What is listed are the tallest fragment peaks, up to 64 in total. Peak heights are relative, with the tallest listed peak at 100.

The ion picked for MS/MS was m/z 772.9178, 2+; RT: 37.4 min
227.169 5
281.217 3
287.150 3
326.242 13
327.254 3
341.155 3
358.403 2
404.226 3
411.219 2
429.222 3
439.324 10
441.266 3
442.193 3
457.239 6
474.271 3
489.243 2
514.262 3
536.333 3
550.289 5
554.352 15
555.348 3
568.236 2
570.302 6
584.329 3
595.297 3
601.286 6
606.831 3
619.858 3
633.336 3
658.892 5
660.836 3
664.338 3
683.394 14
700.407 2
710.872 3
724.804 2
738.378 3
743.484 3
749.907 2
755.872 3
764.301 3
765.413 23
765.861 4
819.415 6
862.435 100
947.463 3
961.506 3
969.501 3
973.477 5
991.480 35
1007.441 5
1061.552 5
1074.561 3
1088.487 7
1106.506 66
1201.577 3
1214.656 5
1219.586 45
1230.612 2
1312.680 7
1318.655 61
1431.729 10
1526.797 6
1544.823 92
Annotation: y4 550.289; y5 664.338; y7 862.435; y8 991.480; y9 1106.506; y10 1219.586; y11 1318.655; y12 1431.729; b3 326.242; b4 439.324; b5 554.352; b6 683.394; y8-H2O 973.477; y9-H2O 1088.487; y10-H2O 1201.577; y10-H2O 2+ 601.286; precursor 1544.823; internal LVLD 441.266; internal EPTN 442.193
Best match: LLVLDEPTNFLDR (0.99)
Molecular formula: C70H113N17O22 | Calculated mass: 1543.8246 Da | Precursor error: -2.3 ppm | Bonds covered: 8 of 12 | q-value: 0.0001 | Source protein: ABC transporter domain-containing protein (PDIGIT_LOCUS12746, A0A9W4UP63) | Protein positions: 969-981 | Protein's organism: Periconia digitata | Precursor neutral mass: 1543.821 Da | Stretches of unproven order: P7-T8, F10-R13

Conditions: Organism(s): Periconia digitata. Conditions of this sample: strain: Y3 (CNCM I-4278); material: mycelium. Cleaved with trypsin. Which instrument? timsTOF Pro.